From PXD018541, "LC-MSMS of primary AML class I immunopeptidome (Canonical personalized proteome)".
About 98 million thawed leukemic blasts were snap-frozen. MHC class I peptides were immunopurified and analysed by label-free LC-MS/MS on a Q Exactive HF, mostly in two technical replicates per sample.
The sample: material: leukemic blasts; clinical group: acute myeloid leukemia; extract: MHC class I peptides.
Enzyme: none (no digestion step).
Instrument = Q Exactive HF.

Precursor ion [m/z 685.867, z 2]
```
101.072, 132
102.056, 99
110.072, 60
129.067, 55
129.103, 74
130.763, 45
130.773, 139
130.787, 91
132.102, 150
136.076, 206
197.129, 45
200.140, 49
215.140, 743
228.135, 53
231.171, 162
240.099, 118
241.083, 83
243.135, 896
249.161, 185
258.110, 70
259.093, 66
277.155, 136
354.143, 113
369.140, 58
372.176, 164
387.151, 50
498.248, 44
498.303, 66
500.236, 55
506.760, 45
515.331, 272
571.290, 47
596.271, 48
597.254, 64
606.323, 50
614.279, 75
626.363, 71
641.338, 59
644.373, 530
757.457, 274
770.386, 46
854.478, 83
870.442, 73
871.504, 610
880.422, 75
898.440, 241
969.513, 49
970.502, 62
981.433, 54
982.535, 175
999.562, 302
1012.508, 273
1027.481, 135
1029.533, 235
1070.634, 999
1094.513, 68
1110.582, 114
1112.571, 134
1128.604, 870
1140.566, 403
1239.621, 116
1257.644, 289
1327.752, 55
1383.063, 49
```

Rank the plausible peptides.
IEEQNLERQVL (99%)

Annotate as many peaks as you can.
101.072 = Imm-Q; 102.056 = Imm-E; 132.102 = y1; 200.140 = internal-NL-CO; 215.140 = a2; 228.135 = internal-NL; 231.171 = y2; 240.099 = internal-EQ-H2O; 241.083 = internal-EE-H2O; 243.135 = b2; 258.110 = internal-EQ; 259.093 = internal-EE; 369.140 = internal-EEQ-H2O; 372.176 = b3; 387.151 = internal-EEQ; 498.248 = b8-NH3++; 498.303 = y4-NH3; 500.236 = b4; 506.760 = b8++; 515.331 = y4; 596.271 = b5-H2O; 597.254 = b5-NH3; 614.279 = b5; 626.363 = y5-H2O; 644.373 = y5; 757.457 = y6; 854.478 = y7-NH3; 871.504 = y7; 982.535 = y8-NH3; 999.562 = y8; 1012.508 = b8; 1110.582 = y9-H2O; 1112.571 = a9; 1128.604 = y9; 1140.566 = b9; 1257.644 = y10

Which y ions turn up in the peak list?
y1, y2, y4, y5, y6, y7, y8, y9 and y10.

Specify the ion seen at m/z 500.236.
Peak at m/z 500.236, assigned b4: the first 4 residues (IEEQ), charge 1+.

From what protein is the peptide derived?
Genetic suppressor element 1 (GSE1, Q14687), residues 1137 to 1147.

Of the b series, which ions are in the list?
b2, b3, b4, b5, b8 and b9.